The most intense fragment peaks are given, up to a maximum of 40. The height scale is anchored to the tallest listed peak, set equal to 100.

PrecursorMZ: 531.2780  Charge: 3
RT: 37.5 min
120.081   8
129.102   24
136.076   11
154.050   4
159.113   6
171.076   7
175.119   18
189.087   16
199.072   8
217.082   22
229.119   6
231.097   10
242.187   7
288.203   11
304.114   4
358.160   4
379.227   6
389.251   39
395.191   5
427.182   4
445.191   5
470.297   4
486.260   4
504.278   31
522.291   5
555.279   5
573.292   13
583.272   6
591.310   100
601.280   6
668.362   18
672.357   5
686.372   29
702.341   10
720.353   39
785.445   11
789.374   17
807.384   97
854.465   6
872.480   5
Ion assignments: y1 +R at 175.119 | y2 +I at 288.203 | y3 +T at 389.251 | y4 +D at 504.278 | y5 +S at 591.310 | y6 +E at 720.353 | y7 +S at 807.384 | b2 +IK at 242.187 | b4 +LD at 470.297 | b6 +ES at 686.372 | b7 +V at 785.445 | b8 +S at 872.480 | y6-H2O at 702.341 | y7-H2O at 789.374 | y7-H2O++ at 395.191 | b6-H2O at 668.362 | b8-H2O at 854.465 | int ES-CO at 189.087 | int ES-H2O at 199.072 | int ES at 217.082 | int LD at 229.119 | int SES at 304.114 | int LDE at 358.160 | int LDES at 445.191 | int KLDE at 486.260
Best match: IKLDESVSESDTIR, near certain
PTMs: none | Elemental formula: C66H114N18O27 | Explained intensity: 81% | Taxon: Homo sapiens | Observed mass: 1590.812 Da | Stretches of unproven order: I1-K2, L3-D4, E5-S6

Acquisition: Sample organism: Homo sapiens. Fragmentation was carried out by HCD.